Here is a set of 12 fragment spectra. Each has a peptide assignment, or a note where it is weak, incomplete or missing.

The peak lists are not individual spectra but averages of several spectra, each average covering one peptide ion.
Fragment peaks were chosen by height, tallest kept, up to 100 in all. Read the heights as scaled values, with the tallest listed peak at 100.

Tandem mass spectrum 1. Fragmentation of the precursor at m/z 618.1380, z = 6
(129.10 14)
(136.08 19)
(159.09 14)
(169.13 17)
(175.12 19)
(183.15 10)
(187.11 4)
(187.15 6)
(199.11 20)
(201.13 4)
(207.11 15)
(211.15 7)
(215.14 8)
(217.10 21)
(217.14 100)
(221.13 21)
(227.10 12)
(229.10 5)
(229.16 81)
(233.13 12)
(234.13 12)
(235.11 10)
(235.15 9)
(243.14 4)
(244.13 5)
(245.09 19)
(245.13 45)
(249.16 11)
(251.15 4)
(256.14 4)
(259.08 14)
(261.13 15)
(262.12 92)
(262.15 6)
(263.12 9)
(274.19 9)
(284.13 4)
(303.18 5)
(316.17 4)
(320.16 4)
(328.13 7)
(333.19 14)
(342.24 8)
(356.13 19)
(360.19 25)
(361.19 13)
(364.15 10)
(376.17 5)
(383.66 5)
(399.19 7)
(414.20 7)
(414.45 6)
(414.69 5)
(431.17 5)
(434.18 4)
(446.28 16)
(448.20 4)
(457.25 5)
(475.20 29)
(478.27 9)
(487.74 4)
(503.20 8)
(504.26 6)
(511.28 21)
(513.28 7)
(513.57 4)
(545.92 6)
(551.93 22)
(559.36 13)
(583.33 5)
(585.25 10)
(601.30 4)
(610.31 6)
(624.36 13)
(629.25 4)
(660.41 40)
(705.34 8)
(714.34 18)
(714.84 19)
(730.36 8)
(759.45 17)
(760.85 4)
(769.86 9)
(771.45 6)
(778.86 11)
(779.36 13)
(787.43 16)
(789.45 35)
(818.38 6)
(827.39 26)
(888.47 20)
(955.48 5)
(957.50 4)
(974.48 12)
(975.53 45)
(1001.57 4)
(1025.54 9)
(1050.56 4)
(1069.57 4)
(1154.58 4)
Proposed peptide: FN[Deamidated]VPVSDADIEKLPYITFPEGSEEHTYLHAQR (confidence 0.90)
Matched intensity: 22%
Labelled peaks: 827.39 is y14++ | 551.93 is y14+++ | 511.28 is y4 | 888.47 is y7 | 136.08 is imm. Y | 175.12 is y1 | 714.84 is y12++ 13C | 245.09 is b2-H2O | 714.34 is y12++ | 787.43 is y6 | 779.36 is y13++ 13C | 624.36 is y5 | 778.86 is y13++ | 235.11 is a2 | 769.86 is y13-H2O++ | 1025.54 is y8 | 705.34 is y12-H2O++ | 818.38 is y14-H2O++ | 504.26 is y8-H2O++ | 303.18 is y2 | 1154.58 is y9 | 256.14 is y4++

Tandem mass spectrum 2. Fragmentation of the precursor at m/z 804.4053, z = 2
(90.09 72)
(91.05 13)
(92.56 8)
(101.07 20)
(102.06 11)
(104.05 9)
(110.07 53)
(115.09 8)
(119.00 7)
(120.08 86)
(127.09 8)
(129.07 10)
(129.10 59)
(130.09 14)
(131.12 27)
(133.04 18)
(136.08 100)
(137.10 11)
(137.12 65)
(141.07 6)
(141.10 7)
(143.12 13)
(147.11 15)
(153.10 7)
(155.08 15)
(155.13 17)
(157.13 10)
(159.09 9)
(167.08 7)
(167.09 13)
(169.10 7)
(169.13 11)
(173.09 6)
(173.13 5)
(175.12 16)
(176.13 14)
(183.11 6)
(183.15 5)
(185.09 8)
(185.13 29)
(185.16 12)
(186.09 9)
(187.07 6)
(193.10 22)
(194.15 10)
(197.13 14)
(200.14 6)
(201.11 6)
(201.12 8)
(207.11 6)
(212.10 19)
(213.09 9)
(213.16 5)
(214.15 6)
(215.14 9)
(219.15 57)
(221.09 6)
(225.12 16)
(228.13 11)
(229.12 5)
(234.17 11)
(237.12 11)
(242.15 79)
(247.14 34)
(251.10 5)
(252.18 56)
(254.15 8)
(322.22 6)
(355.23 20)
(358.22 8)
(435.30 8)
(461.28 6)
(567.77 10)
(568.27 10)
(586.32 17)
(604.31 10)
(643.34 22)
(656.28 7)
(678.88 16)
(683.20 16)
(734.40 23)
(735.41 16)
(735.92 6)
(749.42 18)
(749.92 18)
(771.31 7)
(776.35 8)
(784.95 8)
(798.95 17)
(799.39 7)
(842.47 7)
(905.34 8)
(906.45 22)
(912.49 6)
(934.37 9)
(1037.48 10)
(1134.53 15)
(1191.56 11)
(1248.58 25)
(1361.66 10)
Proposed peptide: FVIGGPMGDCGLTGRK (confidence 0.99)
Matched intensity: 27%
Labelled peaks: 120.08 is imm. F | 129.10 is y1-H2O | 219.15 is a2 | 247.14 is b2 | 1248.58 is b13 | 734.40 is y7 | 906.45 is y9 | 212.10 is int GGP | 735.41 is y7 13C | 1134.53 is y11 | 147.11 is y1 | 130.09 is y1-NH3 | 1191.56 is y12 | 228.13 is int IGG | 1361.66 is y14 | 568.27 is y11++ 13C | 567.77 is y11++ | 1037.48 is y10 | 104.05 is imm. M | 461.28 is y4

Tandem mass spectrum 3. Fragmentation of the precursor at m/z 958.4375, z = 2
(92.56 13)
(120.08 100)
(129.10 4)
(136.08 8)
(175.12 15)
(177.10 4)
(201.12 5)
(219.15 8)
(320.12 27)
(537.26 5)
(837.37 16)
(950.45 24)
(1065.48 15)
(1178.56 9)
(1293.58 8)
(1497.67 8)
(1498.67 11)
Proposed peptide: GDFVGFDIDLGNEMCKR (confidence 0.99)
Matched intensity: 85%
Labelled peaks: 120.08 is imm. F | 320.12 is b3 | 950.45 is y8 | 837.37 is y7 | 1065.48 is y9 | 175.12 is y1 | 1498.67 is y13 13C | 1178.56 is y10 | 1497.67 is y13 | 1293.58 is y11 | 537.26 is y4

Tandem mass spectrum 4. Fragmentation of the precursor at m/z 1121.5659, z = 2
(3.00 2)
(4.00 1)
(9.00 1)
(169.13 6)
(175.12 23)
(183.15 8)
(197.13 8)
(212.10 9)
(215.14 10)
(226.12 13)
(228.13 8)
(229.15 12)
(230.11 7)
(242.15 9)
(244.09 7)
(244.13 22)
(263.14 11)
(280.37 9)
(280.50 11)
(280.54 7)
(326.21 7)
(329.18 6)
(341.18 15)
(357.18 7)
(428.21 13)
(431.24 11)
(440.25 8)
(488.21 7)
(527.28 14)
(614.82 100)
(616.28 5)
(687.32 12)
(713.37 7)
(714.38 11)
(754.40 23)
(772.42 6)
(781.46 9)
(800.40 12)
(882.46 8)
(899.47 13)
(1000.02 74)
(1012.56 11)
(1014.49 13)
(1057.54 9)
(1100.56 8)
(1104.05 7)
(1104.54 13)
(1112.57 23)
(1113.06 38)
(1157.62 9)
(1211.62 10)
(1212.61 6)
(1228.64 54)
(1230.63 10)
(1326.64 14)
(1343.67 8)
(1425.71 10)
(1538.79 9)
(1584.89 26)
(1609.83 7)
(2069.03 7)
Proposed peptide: GADLMQALVDSELQPSRGQAR (confidence 0.99)
Matched intensity: 64%
Labelled peaks: 614.82 is y11++ | 1000.02 is y18++ | 1228.64 is y11 | 1113.06 is precursor-NH3++ | 1112.57 is precursor-H2O++ | 754.40 is y7-NH3 | 175.12 is y1 | 1326.64 is b13-NH3 | 1014.49 is b10 | 226.12 is int QP | 899.47 is b9 | 800.40 is b8 | 687.32 is b7 | 1012.56 is y9 | 431.24 is y4 | 1425.71 is y13-NH3 | 1211.62 is y11-NH3 | 242.15 is int LQ | 1057.54 is y19++ | 1538.79 is y14-NH3 | 1343.67 is b13 | 713.37 is y13-NH3++ | 1609.83 is y15-NH3 | 488.21 is b5 | 244.09 is b3 | 357.18 is b4 | 1212.61 is y11-NH3 13C | 329.18 is a4 | 616.28 is b6

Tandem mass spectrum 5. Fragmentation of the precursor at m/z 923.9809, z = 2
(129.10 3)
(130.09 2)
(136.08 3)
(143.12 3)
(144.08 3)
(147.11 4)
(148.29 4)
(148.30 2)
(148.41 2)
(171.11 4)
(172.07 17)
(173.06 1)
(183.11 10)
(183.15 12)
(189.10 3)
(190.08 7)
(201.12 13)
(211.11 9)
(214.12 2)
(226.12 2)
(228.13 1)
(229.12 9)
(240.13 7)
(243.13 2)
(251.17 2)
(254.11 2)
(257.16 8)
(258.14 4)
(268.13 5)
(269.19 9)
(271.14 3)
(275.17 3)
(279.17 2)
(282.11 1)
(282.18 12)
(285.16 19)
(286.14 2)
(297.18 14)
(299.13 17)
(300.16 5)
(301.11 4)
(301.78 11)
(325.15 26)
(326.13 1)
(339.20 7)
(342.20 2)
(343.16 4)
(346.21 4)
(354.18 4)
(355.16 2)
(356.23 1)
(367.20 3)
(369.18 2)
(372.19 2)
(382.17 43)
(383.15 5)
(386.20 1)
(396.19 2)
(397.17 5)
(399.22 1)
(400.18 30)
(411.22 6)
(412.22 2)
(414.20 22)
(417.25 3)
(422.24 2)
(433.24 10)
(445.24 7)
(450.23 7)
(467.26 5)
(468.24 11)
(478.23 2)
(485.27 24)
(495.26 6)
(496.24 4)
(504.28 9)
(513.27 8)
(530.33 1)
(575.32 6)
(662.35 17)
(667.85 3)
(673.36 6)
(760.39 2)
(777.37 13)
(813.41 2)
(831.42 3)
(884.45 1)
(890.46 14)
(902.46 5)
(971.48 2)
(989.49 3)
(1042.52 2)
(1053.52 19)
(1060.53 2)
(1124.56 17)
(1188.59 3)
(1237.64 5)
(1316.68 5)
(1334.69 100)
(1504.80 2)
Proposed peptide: EVNGLPLAYLDSAASAQK (confidence 0.99)
Matched intensity: 68%
Labelled peaks: 1334.69 is y13 | 382.17 is b4-H2O | 400.18 is b4 | 325.15 is b3-H2O | 485.27 is a5 | 285.16 is int NGL | 1053.52 is y10 | 1124.56 is y11 | 662.35 is y7 | 172.07 is int NG | 890.46 is y9 | 777.37 is y8 | 201.12 is a2 | 282.18 is int PLA | 433.24 is y4 | 211.11 is b2-H2O | 229.12 is b2 | 504.28 is y5 | 257.16 is y2-H2O | 513.27 is b5 | 445.24 is int PLAY | 495.26 is b5-H2O | 673.36 is int PLAYLD | 575.32 is y6 | 383.15 is b4-NH3 | 1316.68 is y13-H2O | 1237.64 is y12 | 147.11 is y1 | 343.16 is b3 | 258.14 is y2-NH3 | 496.24 is b5-NH3 | 346.21 is y3 | 171.11 is int GL | 136.08 is imm. Y | 275.17 is y2 | 143.12 is int GL-CO | 129.10 is y1-H2O | 667.85 is y13++ | 271.14 is int VNG | 144.08 is int NG-CO | 1504.80 is y15 | 130.09 is y1-NH3 | 214.12 is int VN | 372.19 is a4 | 326.13 is b3-NH3

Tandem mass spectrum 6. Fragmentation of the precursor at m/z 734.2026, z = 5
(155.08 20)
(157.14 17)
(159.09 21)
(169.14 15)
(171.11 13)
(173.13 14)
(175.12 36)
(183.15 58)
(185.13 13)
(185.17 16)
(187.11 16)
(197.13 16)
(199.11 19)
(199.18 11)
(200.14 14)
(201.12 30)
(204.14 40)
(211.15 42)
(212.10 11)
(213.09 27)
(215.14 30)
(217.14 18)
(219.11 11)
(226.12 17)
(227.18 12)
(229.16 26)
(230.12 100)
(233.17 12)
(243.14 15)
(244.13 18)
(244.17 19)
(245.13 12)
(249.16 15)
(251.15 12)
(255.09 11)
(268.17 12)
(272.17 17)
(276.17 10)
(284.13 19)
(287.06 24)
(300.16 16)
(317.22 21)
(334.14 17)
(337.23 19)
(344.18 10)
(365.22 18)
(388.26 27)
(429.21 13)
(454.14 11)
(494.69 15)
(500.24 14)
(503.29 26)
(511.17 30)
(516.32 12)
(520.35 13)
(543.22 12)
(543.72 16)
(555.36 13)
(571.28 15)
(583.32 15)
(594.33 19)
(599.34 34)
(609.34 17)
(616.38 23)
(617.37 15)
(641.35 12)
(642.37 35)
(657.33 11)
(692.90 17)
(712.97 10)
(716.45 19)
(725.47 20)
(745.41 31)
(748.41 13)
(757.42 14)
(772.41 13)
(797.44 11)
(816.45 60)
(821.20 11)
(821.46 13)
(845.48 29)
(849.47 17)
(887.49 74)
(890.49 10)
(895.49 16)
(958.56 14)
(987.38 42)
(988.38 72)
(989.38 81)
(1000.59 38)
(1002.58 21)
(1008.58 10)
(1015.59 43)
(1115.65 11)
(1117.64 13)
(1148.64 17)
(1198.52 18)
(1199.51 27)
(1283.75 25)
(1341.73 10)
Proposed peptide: ETLNLLKENGVEPEVVLYLETPADAATLRDLLK (confidence 0.60) / none of these (confidence 0.40)
Labelled peaks: 642.37 is y12++ | 213.09 is b2-H2O | 1283.75 is y12 | 692.90 is y13++ | 895.49 is y16++ | 757.42 is y14++ | 748.41 is y14-H2O++ | 1115.65 is y10 | 344.18 is b3

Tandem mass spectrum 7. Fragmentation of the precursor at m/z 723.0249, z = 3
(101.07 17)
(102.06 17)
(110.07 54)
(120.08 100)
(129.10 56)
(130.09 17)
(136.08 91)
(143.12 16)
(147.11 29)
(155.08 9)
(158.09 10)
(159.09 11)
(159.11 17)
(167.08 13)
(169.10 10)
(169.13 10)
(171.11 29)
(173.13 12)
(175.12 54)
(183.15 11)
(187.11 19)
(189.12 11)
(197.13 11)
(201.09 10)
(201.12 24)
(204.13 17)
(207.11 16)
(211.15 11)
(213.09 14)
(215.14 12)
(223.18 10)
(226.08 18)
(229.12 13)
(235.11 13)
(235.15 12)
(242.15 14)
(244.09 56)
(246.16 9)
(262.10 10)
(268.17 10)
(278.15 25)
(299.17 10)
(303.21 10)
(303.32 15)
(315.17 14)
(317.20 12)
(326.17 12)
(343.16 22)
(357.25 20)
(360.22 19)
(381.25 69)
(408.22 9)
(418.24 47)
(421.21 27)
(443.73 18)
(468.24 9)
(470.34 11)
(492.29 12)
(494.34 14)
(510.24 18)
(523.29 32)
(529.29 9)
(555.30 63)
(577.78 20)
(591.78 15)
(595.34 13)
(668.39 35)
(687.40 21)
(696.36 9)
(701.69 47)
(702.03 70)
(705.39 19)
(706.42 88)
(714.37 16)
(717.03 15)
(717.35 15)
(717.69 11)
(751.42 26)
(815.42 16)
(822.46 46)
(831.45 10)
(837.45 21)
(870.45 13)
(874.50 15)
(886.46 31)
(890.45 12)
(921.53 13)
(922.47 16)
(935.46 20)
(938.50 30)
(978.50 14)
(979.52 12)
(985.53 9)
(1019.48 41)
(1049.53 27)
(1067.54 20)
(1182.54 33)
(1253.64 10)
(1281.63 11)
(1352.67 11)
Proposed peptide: FSEERLQEYVAM[Oxidation]LHTAAR (confidence 0.99)
Matched intensity: 46%
Labelled peaks: 120.08 is imm. F | 136.08 is imm. Y | 702.03 is precursor-CH4SO+++ 13C | 555.30 is y5 | 175.12 is y1 | 110.07 is imm. H | 701.69 is precursor-CH4SO+++ | 418.24 is y4 | 822.46 is y8-CH4SO | 1019.48 is b8 | 668.39 is y6 | 1182.54 is b9 | 886.46 is y8 | 751.42 is y7-CH4SO | 278.15 is y5++ | 443.73 is y8++ | 510.24 is b8++ | 102.06 is imm. E | 101.07 is imm. Q | 815.42 is y7 | 207.11 is a2 | 591.78 is b9++ | 717.35 is precursor-NH3+++ | 717.03 is precursor-H2O+++ | 921.53 is y9-CH4SO | 235.11 is b2 | 890.45 is b7 | 326.17 is y6-NH3++ | 317.20 is y3 | 1352.67 is b11 | 717.69 is precursor-NH3+++ 13C | 1281.63 is b10 | 158.09 is y1-NH3 | 985.53 is y9 | 408.22 is y7++ | 246.16 is y2

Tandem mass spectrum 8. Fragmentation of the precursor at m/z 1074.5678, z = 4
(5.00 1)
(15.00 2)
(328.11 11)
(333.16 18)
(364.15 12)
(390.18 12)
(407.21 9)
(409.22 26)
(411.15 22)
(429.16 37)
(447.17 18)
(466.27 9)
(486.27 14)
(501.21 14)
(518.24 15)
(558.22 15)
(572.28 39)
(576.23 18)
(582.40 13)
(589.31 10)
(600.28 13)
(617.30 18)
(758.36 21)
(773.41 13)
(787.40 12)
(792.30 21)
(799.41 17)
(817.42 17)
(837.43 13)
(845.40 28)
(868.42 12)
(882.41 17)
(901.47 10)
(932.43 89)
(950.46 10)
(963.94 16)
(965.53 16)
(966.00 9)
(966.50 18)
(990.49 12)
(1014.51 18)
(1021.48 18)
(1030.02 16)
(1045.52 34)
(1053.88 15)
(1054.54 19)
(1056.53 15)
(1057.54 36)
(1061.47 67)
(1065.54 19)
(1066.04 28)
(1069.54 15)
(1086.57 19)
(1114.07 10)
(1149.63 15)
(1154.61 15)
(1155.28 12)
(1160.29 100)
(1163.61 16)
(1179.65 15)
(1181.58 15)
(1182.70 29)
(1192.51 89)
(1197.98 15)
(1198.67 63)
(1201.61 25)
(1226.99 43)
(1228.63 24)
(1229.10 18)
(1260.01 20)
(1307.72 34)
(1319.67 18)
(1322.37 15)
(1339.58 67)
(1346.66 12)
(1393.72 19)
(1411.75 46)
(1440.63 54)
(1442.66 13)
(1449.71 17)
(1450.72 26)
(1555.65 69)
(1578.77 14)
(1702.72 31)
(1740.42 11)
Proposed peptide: FGQGQVSLPGGC[Carbamidomethyl]TIGARPVDLHISGLEQLGATIKLEEGYVK (confidence 0.90)
Matched intensity: 22%
Labelled peaks: 1160.29 is y33+++ | 1226.99 is y35+++ | 1307.72 is y12 | 1260.01 is y36+++ | 617.30 is b6 | 333.16 is b3 | 817.42 is b8 | 799.41 is b8-H2O | 965.53 is y8 | 1179.65 is y10 | 518.24 is b5 | 1149.63 is y21++ | 1197.98 is y34+++ | 501.21 is b5-NH3 | 837.43 is y7 | 1442.66 is b15-NH3 | 600.28 is b6-NH3 | 990.49 is b20-H2O++ | 390.18 is b4 | 589.31 is a6 | 466.27 is y4

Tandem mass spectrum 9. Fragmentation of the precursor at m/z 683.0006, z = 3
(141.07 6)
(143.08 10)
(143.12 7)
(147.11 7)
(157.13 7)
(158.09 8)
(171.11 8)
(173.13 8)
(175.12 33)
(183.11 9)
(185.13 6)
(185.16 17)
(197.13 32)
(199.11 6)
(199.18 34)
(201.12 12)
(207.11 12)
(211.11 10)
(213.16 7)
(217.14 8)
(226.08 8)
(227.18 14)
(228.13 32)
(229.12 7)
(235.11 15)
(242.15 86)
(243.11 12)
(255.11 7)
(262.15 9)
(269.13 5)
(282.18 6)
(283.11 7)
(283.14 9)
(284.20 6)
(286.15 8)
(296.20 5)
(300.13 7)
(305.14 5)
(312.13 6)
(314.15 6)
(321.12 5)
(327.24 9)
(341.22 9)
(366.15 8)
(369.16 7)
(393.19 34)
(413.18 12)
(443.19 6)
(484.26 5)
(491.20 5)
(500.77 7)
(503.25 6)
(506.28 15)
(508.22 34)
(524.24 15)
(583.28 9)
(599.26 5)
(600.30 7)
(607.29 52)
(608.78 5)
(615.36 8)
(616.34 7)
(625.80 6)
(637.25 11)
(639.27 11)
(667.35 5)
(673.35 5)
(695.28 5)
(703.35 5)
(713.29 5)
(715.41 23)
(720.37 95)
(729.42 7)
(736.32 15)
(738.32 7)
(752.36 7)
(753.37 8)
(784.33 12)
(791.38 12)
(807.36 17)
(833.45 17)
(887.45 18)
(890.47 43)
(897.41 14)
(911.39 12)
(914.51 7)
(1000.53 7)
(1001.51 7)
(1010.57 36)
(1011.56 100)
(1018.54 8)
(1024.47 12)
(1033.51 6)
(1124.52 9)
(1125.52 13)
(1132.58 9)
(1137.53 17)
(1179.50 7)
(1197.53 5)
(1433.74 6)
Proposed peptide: GGGTGTN[Deamidated]GQALNQGIIVDMSR (confidence 0.98)
Matched intensity: 32%
Labelled peaks: 720.37 is y6 | 607.29 is y5 | 890.47 is y8 | 508.22 is y4 | 393.19 is y3 | 175.12 is y1 | 833.45 is y7 | 897.41 is b11-H2O | 784.33 is b10-H2O | 413.18 is b6-H2O | 1132.58 is y10 | 262.15 is y2 | 1018.54 is y9 | 158.09 is y1-NH3 | 255.11 is b4-H2O | 500.77 is y9-H2O++ | 1000.53 is y9-H2O | 1001.51 is y9-NH3 | 300.13 is int NQG | 284.20 is int GII | 312.13 is b5-H2O | 491.20 is y4-NH3 | 713.29 is b9-H2O | 703.35 is y6-NH3

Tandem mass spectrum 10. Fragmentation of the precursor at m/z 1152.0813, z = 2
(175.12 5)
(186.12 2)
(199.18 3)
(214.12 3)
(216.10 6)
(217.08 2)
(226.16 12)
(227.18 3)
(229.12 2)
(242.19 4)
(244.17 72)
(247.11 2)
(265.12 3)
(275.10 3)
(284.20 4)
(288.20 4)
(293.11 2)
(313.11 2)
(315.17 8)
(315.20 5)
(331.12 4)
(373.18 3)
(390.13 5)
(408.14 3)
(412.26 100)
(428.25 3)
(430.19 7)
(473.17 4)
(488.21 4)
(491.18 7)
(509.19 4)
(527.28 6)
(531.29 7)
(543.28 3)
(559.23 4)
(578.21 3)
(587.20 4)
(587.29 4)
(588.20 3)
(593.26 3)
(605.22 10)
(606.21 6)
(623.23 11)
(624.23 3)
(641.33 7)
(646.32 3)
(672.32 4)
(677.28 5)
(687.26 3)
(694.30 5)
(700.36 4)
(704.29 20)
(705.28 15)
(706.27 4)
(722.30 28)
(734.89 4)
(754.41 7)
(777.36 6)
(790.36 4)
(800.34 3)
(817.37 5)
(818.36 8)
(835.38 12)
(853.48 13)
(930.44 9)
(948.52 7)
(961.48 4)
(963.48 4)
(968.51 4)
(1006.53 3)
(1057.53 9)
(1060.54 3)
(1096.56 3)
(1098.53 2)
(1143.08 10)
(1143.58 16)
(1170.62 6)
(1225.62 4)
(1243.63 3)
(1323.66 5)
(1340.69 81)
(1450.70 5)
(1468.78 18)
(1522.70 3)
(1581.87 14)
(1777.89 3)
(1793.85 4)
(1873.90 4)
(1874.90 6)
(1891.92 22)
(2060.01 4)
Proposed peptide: EYDTNVLKPFQDVLNDPAPK (confidence 0.99)
Matched intensity: 83%
Labelled peaks: 412.26 is y4 | 1340.69 is y12 | 244.17 is y2 | 722.30 is b6 | 1891.92 is b16 | 704.29 is b6-H2O | 1468.78 is y13 | 1143.58 is precursor-NH3++ | 705.28 is b6-NH3 | 1581.87 is y14 | 853.48 is y8 | 835.38 is b7 | 226.16 is y2-H2O | 623.23 is b5 | 1143.08 is precursor-H2O++ | 605.22 is b5-H2O | 315.17 is int TNV | 818.36 is b7-NH3 | 754.41 is y7 | 641.33 is y6 | 430.19 is int DTNV | 491.18 is b4-H2O | 948.52 is y17++ | 606.21 is b5-NH3 | 527.28 is y5 | 216.10 is int TN | 1874.90 is b16-NH3 | 390.13 is b3-H2O | 315.20 is y3 | 817.37 is b7-H2O | 694.30 is a6 | 1323.66 is y12-NH3 | 700.36 is int PFQDVL | 1873.90 is b16-H2O | 2060.01 is b18 | 331.12 is int DTN | 968.51 is y9 | 242.19 is int LK | 706.27 is b6-NH3 13C | 587.29 is int PFQDV | 509.19 is b4 | 488.21 is int PFQD | 734.89 is y13++ | 963.48 is b8 | 1225.62 is y11-H2O | 214.12 is int NV | 624.23 is b5 13C | 1243.63 is y11 | 408.14 is b3 | 275.10 is b2-H2O | 1096.56 is y10 | 428.25 is int TNVL | 1060.54 is b9 | 265.12 is a2 | 373.18 is int PFQ | 217.08 is int DT | 313.11 is int DTN-H2O | 293.11 is b2 | 186.12 is int NV-CO

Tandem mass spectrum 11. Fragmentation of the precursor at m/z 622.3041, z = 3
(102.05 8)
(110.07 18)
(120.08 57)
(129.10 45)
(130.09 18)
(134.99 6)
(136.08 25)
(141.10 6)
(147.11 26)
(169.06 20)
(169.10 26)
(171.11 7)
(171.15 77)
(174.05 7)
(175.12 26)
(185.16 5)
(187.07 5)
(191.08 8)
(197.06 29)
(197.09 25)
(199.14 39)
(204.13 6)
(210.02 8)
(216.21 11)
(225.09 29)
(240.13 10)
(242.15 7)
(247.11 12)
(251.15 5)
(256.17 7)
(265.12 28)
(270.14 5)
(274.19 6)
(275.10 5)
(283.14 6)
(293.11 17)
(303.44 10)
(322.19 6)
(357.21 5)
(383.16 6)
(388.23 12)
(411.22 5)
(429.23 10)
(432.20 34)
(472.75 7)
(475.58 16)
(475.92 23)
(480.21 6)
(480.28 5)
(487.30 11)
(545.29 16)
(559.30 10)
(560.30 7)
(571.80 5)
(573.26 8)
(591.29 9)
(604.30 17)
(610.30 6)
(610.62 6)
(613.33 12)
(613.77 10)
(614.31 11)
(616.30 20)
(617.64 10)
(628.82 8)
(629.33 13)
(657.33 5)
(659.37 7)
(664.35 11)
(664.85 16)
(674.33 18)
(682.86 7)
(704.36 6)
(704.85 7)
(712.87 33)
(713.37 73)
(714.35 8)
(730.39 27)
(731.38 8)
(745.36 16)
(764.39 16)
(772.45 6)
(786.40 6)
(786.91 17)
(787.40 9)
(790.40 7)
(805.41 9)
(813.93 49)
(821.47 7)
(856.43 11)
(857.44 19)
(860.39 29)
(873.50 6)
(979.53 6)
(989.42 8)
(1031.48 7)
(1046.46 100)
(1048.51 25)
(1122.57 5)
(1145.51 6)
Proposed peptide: EYFPAN[Deamidated]YSAHGRPNIK (confidence 0.99)
Matched intensity: 29%
Labelled peaks: 713.37 is y13++ | 120.08 is imm. F | 129.10 is y1-H2O | 265.12 is a2 | 147.11 is y1 | 136.08 is imm. Y | 475.92 is y13+++ | 616.30 is precursor-H2O+++ | 130.09 is y1-NH3 | 110.07 is imm. H | 293.11 is b2 | 786.91 is y14++ | 664.85 is y12++ | 629.33 is y11++ | 787.40 is y14++ 13C | 102.05 is a1 | 821.47 is y7 | 704.85 is y13-NH3++ | 979.53 is y9 | 704.36 is y13-H2O++ | 571.80 is y10++ | 357.21 is y3-NH3 | 275.10 is b2-H2O

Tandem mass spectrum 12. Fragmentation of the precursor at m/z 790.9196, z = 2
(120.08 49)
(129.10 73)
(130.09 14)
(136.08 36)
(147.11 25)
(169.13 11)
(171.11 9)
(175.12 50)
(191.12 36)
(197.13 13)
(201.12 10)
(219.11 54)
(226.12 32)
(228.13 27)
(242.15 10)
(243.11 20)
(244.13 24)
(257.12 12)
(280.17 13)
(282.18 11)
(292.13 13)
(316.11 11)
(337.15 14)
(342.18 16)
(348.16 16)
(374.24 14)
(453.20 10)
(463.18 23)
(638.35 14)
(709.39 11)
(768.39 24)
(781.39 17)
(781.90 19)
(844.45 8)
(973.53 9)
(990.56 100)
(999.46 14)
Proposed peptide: FAEDKPALATYNLK (confidence 0.99)
Matched intensity: 66%
Labelled peaks: 990.56 is y9 | 129.10 is y1-H2O | 219.11 is b2 | 120.08 is imm. F | 191.12 is a2 | 136.08 is imm. Y | 228.13 is int NL | 147.11 is y1 | 244.13 is int DK | 463.18 is b4 | 781.90 is precursor-H2O++ | 348.16 is b3 | 374.24 is y3 | 638.35 is y5 | 130.09 is y1-NH3 | 282.18 is int PAL | 709.39 is y6 | 316.11 is int AED | 973.53 is y9-NH3

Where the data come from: The sample was taken from Escherichia coli. MS2 fragmentation method: HCD.